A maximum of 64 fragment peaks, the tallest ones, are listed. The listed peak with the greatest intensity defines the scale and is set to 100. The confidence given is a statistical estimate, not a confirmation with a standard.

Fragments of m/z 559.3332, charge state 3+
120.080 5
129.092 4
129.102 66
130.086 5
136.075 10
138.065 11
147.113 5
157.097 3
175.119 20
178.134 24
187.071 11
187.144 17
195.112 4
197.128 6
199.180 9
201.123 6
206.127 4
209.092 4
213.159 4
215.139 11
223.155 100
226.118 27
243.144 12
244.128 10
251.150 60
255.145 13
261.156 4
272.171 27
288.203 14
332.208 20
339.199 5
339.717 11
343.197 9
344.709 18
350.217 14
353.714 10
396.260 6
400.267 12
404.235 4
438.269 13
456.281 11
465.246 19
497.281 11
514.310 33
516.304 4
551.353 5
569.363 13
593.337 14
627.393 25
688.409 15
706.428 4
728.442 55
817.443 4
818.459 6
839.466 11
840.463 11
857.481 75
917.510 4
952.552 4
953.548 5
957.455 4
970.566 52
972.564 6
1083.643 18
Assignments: 175.119: y1 +R | 272.171: y2 +P | 400.267: y3 +K | 514.310: y4 +N | 627.393: y5 +I | 728.442: y6 +T | 857.481: y7 +E | 970.566: y8 +I | 1083.643: y9 +L | 251.150: b2 +HI | 350.217: b3 +V | 465.246: b4 +D | 593.337: b5 +K | 706.428: b6 +L | 353.714: b6 2+ | 255.145: y2-NH3 | 497.281: y4-NH3 | 839.466: y7-H2O | 840.463: y7-NH3 | 952.552: y8-H2O | 953.548: y8-NH3 | 332.208: b3-H2O | 688.409: b6-H2O | 344.709: b6-H2O 2+ | 516.304: b9-H2O 2+ | 223.155: a2 | 187.144: internal-TI-CO | 197.128: internal-TI-H2O | 213.159: internal-IV | 215.139: internal-TI | 243.144: internal-NK | 244.128: internal-DK | 343.197: internal-VDK | 456.281: internal-IVDK
Ranking: {"HIVDKLIETINKPR": "confident, 99%"}
Mods: none; Formula: C75H130N22O21; Matched intensity: 71%; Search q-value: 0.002; From protein: Aminotransferase (SAMN04488557_1553, A0A1I7NC95); Protein positions: 48-61; Order taken from the database: H1-I2

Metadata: The origin of the sample is Hyphomicrobium sp. MC8b. Conditions of this sample: strain: MC8b; material: cells; medium: mineral minimal medium; time: exponential phase; genome: PRJEB40967. enzyme=trypsin. The data come from Q Exactive HF.